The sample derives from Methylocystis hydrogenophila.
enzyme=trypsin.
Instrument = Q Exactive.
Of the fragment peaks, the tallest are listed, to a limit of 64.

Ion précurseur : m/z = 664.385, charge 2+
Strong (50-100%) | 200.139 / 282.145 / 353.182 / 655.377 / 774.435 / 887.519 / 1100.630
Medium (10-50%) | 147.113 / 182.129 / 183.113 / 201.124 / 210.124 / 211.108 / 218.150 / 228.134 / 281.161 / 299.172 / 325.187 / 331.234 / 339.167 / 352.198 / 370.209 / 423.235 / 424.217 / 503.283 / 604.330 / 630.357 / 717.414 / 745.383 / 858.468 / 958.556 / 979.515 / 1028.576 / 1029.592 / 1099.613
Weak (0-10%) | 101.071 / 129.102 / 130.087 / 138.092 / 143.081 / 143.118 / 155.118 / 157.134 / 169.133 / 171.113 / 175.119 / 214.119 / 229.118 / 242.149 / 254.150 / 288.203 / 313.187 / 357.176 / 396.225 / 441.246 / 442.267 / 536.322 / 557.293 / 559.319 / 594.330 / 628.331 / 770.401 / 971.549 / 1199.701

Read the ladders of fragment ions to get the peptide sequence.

The neutral mass calculated from the precursor m/z 664.385 and charge 2+ is 1326.755 Da.

Starting from water plus a proton (19.018), the y series reads from the C-terminus:
y1 147.113: +128.095 = K
y2 218.150: +71.037 = A
y3 331.234: +113.084 = L/I
y5 503.283: +172.049 = tentatively D + G, order unknown
y6 604.330: +101.047 = T
y7 717.414: +113.084 = L/I
y8 774.435: +57.021 = G
y9 887.519: +113.084 = L/I
y10 958.556: +71.037 = A
y11 1029.592: +71.036 = A
y12 1100.630: +71.038 = A
y13 1199.701: +99.071 = V
Step from the final y ion to the whole peptide (MH+): 128.06 = Q

b series, read from the N-terminus, starting from a proton (1.007):
b2 228.134: +227.127 = tentatively A + R, or L/I + N, or Q + V, order unknown
b3 299.172: +71.038 = A
b4 370.209: +71.037 = A
b5 441.246: +71.037 = A

Putting the steps together: QVAAALGLT<gap 172.049>LAK. This is not a full sequence. L = Leu or Ile.

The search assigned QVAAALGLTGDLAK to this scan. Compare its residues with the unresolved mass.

GD accounts for the 172.049 gap (calc. 172.048).
The whole peptide comes to 1326.751 Da, against 1326.755 measured.

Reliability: high
Assignments: 774.435 y8, 200.139 a2, 1100.630 y12, 353.182 b4-NH3, 655.377 prec-H2O 2+, 887.519 y9, 282.145 b3-NH3, 958.556 y10, 228.134 b2, 424.217 b5-NH3, 1029.592 y11, 604.330 y6, 210.124 b2-H2O, 299.172 b3, 201.124 y2-NH3, 503.283 y5, 281.161 b3-H2O, 147.113 y1, 331.234 y3, 717.414 y7, 352.198 b4-H2O, 423.235 b5-H2O, 218.150 y2, 979.515 b11-H2O, 211.108 b2-NH3, 370.209 b4, 242.149 internal VAA, 229.118 internal DL, 101.071 a1, 129.102 y1-H2O, 441.246 b5, 536.322 b6-H2O, 313.187 internal VAAA, 171.113 internal VA, 214.119 internal AAA, 130.087 y1-NH3, 594.330 b7-NH3, 143.118 internal VA-CO, 357.176 internal GDLA, 143.081 internal AA, 1199.701 y13